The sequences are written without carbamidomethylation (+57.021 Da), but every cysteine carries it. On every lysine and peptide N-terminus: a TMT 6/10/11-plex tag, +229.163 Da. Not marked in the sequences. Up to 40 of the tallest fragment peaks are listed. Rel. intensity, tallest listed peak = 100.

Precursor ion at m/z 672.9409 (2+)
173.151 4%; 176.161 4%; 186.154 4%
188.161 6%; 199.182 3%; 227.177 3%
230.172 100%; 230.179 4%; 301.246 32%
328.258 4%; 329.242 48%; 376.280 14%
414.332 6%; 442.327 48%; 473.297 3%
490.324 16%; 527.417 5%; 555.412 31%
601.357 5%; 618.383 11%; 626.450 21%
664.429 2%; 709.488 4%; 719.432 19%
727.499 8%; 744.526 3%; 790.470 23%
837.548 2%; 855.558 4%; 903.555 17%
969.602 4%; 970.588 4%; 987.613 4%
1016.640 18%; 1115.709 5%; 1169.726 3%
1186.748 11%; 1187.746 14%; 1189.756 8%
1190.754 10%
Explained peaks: [(199.182, "internal-LL-CO"), (227.177, "internal-LL"), (230.172, "cleaved tag"), (301.246, "a1"), (329.242, "b1"), (376.280, "y1"), (414.332, "a2"), (442.327, "b2"), (473.297, "y2-NH3"), (490.324, "y2"), (527.417, "a3"), (555.412, "b3"), (601.357, "y3-NH3"), (618.383, "y3"), (626.450, "b4"), (664.429, "precursor-NH3^2+"), (709.488, "b5-H2O"), (719.432, "y4"), (727.499, "b5"), (790.470, "y5"), (837.548, "b6-H2O"), (855.558, "b6"), (903.555, "y6"), (969.602, "b7"), (1016.640, "y7")]
Candidate peptides:
1) VLLATQNK: 0.99
PTMs: only the fixed ones
Formula: C55[13C]8H111N13[15N]2O16
Calculated mass: 1343.8542 Da
Precursor mass error: +9.7 ppm
Explained intensity: 84%
Bonds covered: 7 of 7
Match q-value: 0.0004
Species: Desulfitobacterium hafniense
Precursor neutral mass: 1343.867 Da
Stretches of unproven order: none

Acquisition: The biological material was derived from Desulfitobacterium hafniense DCB-2. The sample: strain: DCB-2; material: cells; extract: OFF-Gel peptide fraction; fraction: 12. The peptides come from proteins digested with trypsin. Precursors were fragmented using HCD; instrument: Orbitrap Fusion Lumos.